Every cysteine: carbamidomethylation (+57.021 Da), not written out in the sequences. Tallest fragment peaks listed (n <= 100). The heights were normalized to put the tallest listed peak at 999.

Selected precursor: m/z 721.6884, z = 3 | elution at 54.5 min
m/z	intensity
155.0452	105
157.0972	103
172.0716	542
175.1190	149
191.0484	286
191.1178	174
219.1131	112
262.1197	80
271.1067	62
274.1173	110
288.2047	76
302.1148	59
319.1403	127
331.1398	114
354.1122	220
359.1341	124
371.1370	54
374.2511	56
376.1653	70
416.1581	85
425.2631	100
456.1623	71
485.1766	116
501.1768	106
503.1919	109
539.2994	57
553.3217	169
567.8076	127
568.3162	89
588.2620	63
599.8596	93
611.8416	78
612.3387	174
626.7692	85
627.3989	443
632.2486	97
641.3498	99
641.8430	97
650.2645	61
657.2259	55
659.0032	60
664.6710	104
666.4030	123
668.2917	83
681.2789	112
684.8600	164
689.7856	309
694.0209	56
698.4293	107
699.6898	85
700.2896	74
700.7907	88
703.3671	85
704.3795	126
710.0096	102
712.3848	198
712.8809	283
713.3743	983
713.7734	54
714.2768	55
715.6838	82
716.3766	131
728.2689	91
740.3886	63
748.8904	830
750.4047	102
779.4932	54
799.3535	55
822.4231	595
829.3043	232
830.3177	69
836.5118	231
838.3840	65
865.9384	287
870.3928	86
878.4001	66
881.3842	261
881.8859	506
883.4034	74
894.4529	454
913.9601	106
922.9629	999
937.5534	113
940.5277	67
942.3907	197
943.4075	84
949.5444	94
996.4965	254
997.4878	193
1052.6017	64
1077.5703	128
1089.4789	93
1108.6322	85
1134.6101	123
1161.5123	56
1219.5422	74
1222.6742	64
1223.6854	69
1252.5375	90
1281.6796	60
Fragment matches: 374.2511 is y3 +ARK | 627.3989 is y6 +PGV | 698.4293 is y7 +A | 949.5444 is y10 +GGH | 539.2994 is y12++ +GA | 1134.6101 is y13 +G | 567.8076 is y13++ | 1281.6796 is y14 +F | 641.3498 is y14++ | 684.8600 is y15++ +S | 713.3743 is y16++ +G | 748.8904 is y17++ +A | 822.4231 is y18++ +F | 865.9384 is y19++ +S | 894.4529 is y20++ +G | 922.9629 is y21++ +G | 996.4965 is y22++ +F | 664.6710 is y22+++ | 172.0716 is b2 +GN | 319.1403 is b3 +F | 376.1653 is b4 +G | 913.9601 is y21-H2O++ | 155.0452 is b2-NH3 | 302.1148 is b3-NH3 | 359.1341 is b4-NH3 | 416.1581 is b5-NH3 | 503.1919 is b6-NH3 | 650.2645 is b7-NH3 | 715.6838 is p-H2O+++ | 157.0972 is int(GV) | 191.1178 is int(FA-CO) | 219.1131 is int(FA) | 262.1197 is int(NF)
ID: GNFGGSFAGSFGGAGGHAPGVARK - 99%
Explained intensity: 50%; Bond coverage: 15 of 23; From protein: Heterogeneous nuclear ribonucleoprotein M (HNRNPM, P52272); Species: Homo sapiens; Neutral mass: 2162.043 Da

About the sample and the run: Organism(s): Homo sapiens. Recorded for this sample: strain: U2OS; treatment: untreated; time: 0 h; extract: His10-SUMO-2 conjugate purification (denaturing). Peptides were generated by digestion with trypsin. Which fragmentation method? HCD.